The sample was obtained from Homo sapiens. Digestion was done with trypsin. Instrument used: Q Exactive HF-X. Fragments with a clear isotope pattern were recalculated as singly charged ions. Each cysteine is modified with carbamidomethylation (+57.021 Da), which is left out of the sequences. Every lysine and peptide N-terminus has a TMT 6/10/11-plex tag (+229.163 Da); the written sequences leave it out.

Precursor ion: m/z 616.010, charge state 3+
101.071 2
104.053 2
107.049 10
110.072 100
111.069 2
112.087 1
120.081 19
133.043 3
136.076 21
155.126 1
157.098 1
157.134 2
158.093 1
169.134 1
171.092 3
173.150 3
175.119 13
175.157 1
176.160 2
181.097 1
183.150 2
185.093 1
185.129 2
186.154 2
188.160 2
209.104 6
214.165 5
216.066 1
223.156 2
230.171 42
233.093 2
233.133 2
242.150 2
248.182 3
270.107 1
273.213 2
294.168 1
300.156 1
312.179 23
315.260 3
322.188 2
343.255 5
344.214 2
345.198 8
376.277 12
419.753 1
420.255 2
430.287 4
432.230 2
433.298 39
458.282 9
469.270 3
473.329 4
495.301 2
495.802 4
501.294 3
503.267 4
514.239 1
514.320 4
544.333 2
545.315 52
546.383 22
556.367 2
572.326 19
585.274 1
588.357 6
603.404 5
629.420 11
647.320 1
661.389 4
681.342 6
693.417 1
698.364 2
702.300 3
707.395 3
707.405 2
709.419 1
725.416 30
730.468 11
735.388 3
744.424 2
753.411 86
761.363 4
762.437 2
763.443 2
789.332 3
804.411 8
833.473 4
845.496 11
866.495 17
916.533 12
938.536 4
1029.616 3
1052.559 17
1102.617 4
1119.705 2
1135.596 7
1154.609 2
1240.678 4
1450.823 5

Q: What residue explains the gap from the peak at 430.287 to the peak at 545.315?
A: Difference 115.028, in line with aspartate (D) (residue mass 115.027).

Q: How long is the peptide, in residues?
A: The peptide has 13 residues.

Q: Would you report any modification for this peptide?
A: Yes, namely oxidation on M10.

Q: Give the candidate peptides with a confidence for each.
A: ISDAHLADTM(ox)IGK
Confidence in the match: 99%
Other possibilities: none close

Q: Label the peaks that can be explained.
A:
110.072	immonium H
753.411	b5
545.315	b3
230.171	tag ion
433.298	y2
725.416	a5
546.383	y3
1052.559	b8
866.495	b6
376.277	y1
916.533	y7-CH4SO
629.420	y4-CH4SO
845.496	y6-CH4SO
730.468	y5-CH4SO
1135.596	b9-H2O
209.104	internal-AH
343.255	b1
430.287	b2
469.270	b7++
315.260	a1
1029.616	y8-CH4SO
322.188	internal-AHL
698.364	b11-H2O++
104.053	immonium M
157.134	internal-LA-CO
185.129	internal-LA
693.417	y4
300.156	internal-LAD

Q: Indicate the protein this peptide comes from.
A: Spindlin-1 (SPIN1, Q9Y657), residues 123 to 135.

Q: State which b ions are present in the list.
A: b1, b2, b3, b5, b6, b7 and b8.